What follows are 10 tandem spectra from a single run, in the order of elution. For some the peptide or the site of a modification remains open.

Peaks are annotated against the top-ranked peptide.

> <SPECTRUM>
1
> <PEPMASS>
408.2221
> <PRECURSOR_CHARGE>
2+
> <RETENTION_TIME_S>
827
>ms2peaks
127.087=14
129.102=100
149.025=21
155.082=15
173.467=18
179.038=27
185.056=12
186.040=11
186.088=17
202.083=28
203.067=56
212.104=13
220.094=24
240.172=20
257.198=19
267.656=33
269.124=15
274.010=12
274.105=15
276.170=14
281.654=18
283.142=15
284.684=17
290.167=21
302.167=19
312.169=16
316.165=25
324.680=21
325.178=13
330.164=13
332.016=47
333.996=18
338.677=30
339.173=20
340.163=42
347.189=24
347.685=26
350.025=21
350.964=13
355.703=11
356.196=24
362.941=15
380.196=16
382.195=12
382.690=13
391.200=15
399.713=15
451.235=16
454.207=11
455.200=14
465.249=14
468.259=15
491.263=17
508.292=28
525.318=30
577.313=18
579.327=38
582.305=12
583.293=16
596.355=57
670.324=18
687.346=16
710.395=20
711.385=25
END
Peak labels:
y2: 220.094
y7: 687.346
b2: 257.198
b5: 525.318
b6: 596.355
b7: 710.395
b7++: 355.703
y2-H2O: 202.083
y2-NH3: 203.067
y3-NH3: 274.105
y7-NH3: 670.324
b2-NH3: 240.172
b5-NH3: 508.292
b6-NH3: 579.327
b6-NH3++: 290.167
b7-NH3++: 347.189
precursor-NH3++: 399.713
int(GPN): 269.124
int(PNA): 283.142
int(GPNA): 340.163
Top candidate: KKGPNANS
Probability: 99%

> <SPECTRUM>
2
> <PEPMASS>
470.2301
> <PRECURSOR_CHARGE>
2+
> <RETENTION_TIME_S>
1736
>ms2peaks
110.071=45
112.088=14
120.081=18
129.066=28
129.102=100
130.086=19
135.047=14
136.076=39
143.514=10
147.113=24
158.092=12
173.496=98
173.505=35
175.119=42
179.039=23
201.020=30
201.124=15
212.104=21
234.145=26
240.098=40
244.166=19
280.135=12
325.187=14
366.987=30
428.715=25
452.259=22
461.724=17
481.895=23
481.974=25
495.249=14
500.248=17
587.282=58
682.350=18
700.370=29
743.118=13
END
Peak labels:
y1: 147.113
y2: 234.145
y4: 500.248
y5: 587.282
y6: 700.370
b2: 240.098
y1-H2O: 129.102
y1-NH3: 130.086
y6-H2O: 682.350
a2: 212.104
a3: 325.187
precursor-NH3++: 461.724
Imm-H: 110.071
Top candidate: [Gln->pyro-Glu]-QQLSEHSK
Probability: 99%

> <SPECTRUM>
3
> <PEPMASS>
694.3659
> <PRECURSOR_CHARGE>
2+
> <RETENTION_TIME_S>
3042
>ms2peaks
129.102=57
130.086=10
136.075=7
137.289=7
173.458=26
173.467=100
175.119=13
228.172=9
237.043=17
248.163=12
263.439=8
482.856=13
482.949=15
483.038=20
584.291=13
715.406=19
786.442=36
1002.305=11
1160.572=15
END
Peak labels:
y2: 248.163
y7: 715.406
y8: 786.442
y11: 1160.572
b2: 228.172
y1-H2O: 129.102
y1-NH3: 130.086
b5-H2O: 584.291
Top candidate: KVC[Carboxymethyl]NVAPIAGETK
Probability: 90%

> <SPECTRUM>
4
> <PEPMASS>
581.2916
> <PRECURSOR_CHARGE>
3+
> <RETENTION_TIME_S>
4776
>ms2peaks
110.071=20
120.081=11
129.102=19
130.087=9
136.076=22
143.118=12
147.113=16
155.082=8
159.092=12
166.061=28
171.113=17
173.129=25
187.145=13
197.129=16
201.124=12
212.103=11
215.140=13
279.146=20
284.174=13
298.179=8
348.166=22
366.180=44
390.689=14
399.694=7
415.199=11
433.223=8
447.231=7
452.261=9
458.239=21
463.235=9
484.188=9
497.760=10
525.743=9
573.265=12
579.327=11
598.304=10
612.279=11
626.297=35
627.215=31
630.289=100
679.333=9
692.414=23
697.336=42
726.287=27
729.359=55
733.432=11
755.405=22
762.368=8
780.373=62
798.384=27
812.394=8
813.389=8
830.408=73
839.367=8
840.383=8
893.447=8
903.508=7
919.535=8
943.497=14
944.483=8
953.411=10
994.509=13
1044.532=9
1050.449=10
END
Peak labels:
y1: 147.113
y5: 627.215
y6: 726.287
y7: 839.367
y8: 953.411
b5: 579.327
b6: 692.414
b8: 903.508
b8++: 452.261
b14++: 798.384
y1-H2O: 129.102
y1-NH3: 130.087
y2-NH3: 201.124
y10-H2O++: 573.265
Imm-H: 110.071
Top candidate: KAHEILPNLVC[Carboxymethyl]C[Carboxymethyl]SAK
Probability: 99%

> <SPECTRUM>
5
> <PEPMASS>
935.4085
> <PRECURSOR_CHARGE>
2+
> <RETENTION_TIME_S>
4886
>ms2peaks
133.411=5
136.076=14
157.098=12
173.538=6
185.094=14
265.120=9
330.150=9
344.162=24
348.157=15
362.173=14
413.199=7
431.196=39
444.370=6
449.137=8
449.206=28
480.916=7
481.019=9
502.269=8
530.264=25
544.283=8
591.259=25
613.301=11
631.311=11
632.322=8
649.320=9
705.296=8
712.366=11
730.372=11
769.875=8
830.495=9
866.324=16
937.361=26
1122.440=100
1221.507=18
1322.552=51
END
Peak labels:
y5: 591.259
y6: 705.296
y7: 866.324
y8: 937.361
y10: 1122.440
y11: 1221.507
y12: 1322.552
b2: 185.094
b3: 348.157
b4: 449.206
b6: 649.320
b3-H2O: 330.150
b4-H2O: 431.196
b5-H2O: 530.264
b6-H2O: 631.311
b7-H2O: 730.372
a2: 157.098
int(YT): 265.120
int(PYT-H2O): 344.162
int(PYT): 362.173
Imm-Y: 136.076
Top candidate: SPYTVTVGQAC[Carboxymethyl]NPSAC[Carboxymethyl]R
Probability: 99%

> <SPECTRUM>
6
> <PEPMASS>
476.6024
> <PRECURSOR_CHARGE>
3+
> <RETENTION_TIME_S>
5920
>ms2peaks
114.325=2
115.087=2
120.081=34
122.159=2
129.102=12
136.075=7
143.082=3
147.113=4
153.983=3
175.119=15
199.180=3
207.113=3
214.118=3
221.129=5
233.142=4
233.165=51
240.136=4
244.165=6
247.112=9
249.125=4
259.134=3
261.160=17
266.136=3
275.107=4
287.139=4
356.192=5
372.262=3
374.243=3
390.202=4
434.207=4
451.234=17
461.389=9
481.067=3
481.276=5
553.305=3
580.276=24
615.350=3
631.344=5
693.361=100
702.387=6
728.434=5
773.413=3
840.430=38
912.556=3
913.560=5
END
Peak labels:
y1: 147.113
y2: 244.165
y3: 372.262
y5: 615.350
y6: 728.434
y8: 912.556
b2: 275.107
y1-H2O: 129.102
a2: 247.112
Top candidate: IC[Carboxymethyl]IQAILQDKPK
Probability: 90%

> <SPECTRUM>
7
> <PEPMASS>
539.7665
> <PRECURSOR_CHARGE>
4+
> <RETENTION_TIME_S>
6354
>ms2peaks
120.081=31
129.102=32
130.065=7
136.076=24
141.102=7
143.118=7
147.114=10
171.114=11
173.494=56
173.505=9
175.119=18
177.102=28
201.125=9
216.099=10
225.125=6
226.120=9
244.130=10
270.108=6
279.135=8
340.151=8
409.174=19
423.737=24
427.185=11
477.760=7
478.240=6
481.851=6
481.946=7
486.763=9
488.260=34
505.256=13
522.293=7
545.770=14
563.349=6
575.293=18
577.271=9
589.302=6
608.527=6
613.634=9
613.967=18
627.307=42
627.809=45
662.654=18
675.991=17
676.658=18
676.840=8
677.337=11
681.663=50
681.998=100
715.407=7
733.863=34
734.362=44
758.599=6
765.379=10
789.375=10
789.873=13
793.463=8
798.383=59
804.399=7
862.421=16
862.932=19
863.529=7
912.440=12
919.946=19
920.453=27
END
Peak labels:
y1: 175.119
y4: 577.271
y6++: 423.737
y7++: 488.260
y8++: 545.770
y9++: 627.307
y10++: 676.840
y11++: 733.863
y12++: 798.383
y13++: 862.421
y13+++: 575.293
y14++: 919.946
y14+++: 613.634
y15+++: 662.654
y16+++: 681.663
b2: 171.114
b7: 804.399
y12-H2O++: 789.375
y12-NH3++: 789.873
a2: 143.118
int(DK): 244.130
Imm-F: 120.081
Imm-Y: 136.076
y14+++ isotope: 613.967
y9++ isotope: 627.809
y10++ isotope: 677.337
y16+++ isotope: 681.998
y11++ isotope: 734.362
y14++ isotope: 920.453
Top candidate: LGFDKENVYDELRQC[Carboxymethyl]IR
Probability: 99%

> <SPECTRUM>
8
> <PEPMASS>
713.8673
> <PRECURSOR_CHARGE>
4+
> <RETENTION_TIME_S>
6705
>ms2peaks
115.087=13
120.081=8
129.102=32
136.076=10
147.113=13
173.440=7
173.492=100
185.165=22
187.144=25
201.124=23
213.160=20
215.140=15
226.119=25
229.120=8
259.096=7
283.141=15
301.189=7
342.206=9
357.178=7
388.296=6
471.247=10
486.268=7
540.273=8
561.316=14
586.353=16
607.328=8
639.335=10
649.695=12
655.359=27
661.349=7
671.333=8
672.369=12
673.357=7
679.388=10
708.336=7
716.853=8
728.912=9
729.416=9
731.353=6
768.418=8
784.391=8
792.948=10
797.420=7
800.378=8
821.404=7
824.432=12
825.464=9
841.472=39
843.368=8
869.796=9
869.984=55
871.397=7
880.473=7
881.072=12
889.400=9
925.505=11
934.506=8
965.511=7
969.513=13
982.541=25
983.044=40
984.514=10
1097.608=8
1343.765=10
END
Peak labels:
y1: 147.113
y3: 388.296
y9: 1097.608
y11++: 672.369
y12++: 728.912
y12+++: 486.268
y14++: 792.948
y15++: 841.472
y15+++: 561.316
y16++: 869.984
y18++: 982.541
y18+++: 655.359
b2: 213.160
b3: 342.206
b4: 471.247
b8: 889.400
y1-H2O: 129.102
y17-NH3++: 925.505
b8-H2O: 871.397
a2: 185.165
int(PGA): 226.119
int(PQG): 283.141
Imm-F: 120.081
y12++ isotope: 729.416
y18++ isotope: 983.044
Top candidate: VLEEVC[Carboxymethyl]ASPQGPGALFVQSHLEDLKK
Probability: 90%

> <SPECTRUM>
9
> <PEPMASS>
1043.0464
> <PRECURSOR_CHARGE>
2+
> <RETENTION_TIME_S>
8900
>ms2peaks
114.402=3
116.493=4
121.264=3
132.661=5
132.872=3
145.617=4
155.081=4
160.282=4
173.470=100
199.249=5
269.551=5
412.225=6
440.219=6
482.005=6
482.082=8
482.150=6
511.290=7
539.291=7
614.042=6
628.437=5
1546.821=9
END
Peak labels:
y14: 1546.821
b2: 155.081
b5: 440.219
b6: 539.291
a6: 511.290
Top candidate: GPDGLVPGDLILEYGSLDVR
Probability: 60%

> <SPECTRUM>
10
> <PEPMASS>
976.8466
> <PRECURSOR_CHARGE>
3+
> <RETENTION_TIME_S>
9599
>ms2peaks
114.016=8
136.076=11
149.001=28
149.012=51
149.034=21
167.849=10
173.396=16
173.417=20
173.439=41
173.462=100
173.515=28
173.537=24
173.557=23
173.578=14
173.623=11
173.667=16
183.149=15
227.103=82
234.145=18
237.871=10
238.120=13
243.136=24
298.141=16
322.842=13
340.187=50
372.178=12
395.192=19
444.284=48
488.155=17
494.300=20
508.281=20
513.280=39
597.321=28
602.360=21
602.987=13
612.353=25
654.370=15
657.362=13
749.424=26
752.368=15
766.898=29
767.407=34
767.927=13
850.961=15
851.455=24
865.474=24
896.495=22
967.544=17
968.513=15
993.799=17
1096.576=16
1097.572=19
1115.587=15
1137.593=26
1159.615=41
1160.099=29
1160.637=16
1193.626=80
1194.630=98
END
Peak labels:
y2: 234.145
y4: 444.284
y6: 602.360
y7: 749.424
y8: 896.495
y9: 967.544
y10: 1096.576
y11: 1193.626
y11++: 597.321
y14++: 766.898
y16++: 850.961
b2: 243.136
b3: 372.178
b8: 865.474
b10: 1115.587
b10-H2O: 1097.572
int(APE): 298.141
int(PEL): 340.187
int(PSPIV): 494.300
int(PAPEL): 508.281
int(PSPIVY): 657.362
Imm-Y: 136.076
y16++ isotope: 851.455
y11 isotope: 1194.630
Top candidate: IEEPSPIVYSLPAPELPEAFFGTPISK
Probability: 99%

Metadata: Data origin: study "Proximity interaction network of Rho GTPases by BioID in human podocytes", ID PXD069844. Organism of origin: Homo sapiens. BioID proximity labelling in immortalized human podocytes with BirA-tagged RhoA, Rac1 and Cdc42 baits. Baits cover wild-type, nucleotide-free and constitutively active forms to map interactors of each nucleotide state. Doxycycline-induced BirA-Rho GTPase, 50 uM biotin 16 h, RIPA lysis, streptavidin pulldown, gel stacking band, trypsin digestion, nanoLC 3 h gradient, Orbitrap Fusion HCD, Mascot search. Conditions of this sample: material: immortalized podocytes, streptavidin pulldown; treatment: BioID bait Cdc42; genotype: wild type. Proteolytic enzyme: trypsin. Which instrument? Orbitrap Fusion.